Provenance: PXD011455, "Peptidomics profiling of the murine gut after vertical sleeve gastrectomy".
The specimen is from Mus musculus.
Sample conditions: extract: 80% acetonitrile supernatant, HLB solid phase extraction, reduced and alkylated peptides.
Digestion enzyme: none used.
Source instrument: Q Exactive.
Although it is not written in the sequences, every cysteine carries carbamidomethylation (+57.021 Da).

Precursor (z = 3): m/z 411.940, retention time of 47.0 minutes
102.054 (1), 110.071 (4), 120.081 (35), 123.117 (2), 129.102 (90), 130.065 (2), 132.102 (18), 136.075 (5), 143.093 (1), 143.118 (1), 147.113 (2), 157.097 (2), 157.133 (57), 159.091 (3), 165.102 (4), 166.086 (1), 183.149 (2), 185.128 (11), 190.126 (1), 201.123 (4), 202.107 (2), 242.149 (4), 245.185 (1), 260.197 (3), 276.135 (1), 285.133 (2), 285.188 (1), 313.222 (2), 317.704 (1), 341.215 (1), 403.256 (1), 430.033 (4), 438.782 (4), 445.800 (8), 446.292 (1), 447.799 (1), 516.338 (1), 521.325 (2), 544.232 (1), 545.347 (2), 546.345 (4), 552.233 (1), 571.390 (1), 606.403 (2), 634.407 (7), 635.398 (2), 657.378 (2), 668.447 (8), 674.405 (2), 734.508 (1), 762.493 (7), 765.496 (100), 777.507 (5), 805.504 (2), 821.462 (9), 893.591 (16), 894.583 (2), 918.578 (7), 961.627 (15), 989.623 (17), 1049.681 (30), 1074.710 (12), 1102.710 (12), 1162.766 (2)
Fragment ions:
132.102	y1 +L
245.185	y2 +L
571.390	y5 +RGI
668.447	y6 +P
765.496	y7 +P
893.591	y8 +K
1049.681	y10 +GV
1162.766	y11 +I
185.128	b2 +AI
242.149	b3 +G
341.215	b4 +V
989.623	b10
1102.710	b11 +L
157.133	a2
313.222	a4
961.627	a10
1074.710	a11
129.102	internal GV-28
157.097	internal GV
634.407	internal PPRGIL
ID: AIGVKPPRGILL
Est. probability: 99%
Mods: none
Elemental formula: C58H104N16O13
Calculated mass: 1232.7969 Da
Matched intensity: 73%
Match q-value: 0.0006
Protein: Transitional endoplasmic reticulum ATPase (Vcp, Q01853)
Location: 232-243
Protein's organism: Mus musculus
Neutral mass: 1232.798 Da
Stretches of unproven order: R8-I10